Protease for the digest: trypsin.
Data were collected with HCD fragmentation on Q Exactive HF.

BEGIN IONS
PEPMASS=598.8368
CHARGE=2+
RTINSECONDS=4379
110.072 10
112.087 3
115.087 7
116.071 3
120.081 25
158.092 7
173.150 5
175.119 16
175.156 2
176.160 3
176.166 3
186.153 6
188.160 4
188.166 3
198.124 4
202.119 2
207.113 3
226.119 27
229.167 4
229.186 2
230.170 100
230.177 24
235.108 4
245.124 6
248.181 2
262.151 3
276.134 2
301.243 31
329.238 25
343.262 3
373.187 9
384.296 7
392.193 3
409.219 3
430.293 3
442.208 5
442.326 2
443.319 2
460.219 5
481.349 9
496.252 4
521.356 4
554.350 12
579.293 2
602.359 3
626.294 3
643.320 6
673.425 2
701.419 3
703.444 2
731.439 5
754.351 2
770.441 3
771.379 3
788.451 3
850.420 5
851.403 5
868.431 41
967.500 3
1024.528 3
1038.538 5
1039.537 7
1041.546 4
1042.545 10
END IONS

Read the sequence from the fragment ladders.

The uncharged mass of the precursor at m/z 598.8368 (2+) is 1195.659 Da.

Start at 19.018 (water plus a proton) and follow the y series from the C-terminus:
y1 175.119: +156.101 = R
y2 262.151: +87.032 = S
y3 409.219: +147.068 = F
y4 496.252: +87.033 = S
y5 643.320: +147.068 = F
y6 771.379: +128.059 = Q
y7 868.431: +97.052 = P
Step from the last y ion to MH+: 328.24 = V with the terminal +229.16

b series (read from the N-terminus; start 1.007, a proton):
b1 329.238: +328.231 = V with the terminal +229.16
b3 554.350: +225.112 = possibly P + Q
b4 701.419: +147.069 = F
b5 788.451: +87.032 = S
Final b -> MH+ less water: 390.20 = a gap, left open

It matches (+229.16)-VPQFSFSR, which is 1195.655 Da by calculation.

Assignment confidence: high, 99%
Peak annotations:
y1+	175.12
y2+	262.15
y3+	409.22
y4+	496.25
y5+	643.32
y6+	771.38
y7+	868.43
b1+	329.24
b3+	554.35
b4+	701.42
b5+	788.45
y1-NH3+	158.09
y2-NH3+	245.12
y3-NH3+	392.19
y5-NH3+	626.29
y6-NH3+	754.35
y7-H2O+	850.42
y7-NH3+	851.40
b5-H2O+	770.44
a1+	301.24
a4+	673.43
internal PQF	373.19
internal PQFS	460.22
imm R-NH3	112.09
imm F	120.08
whole tag	230.17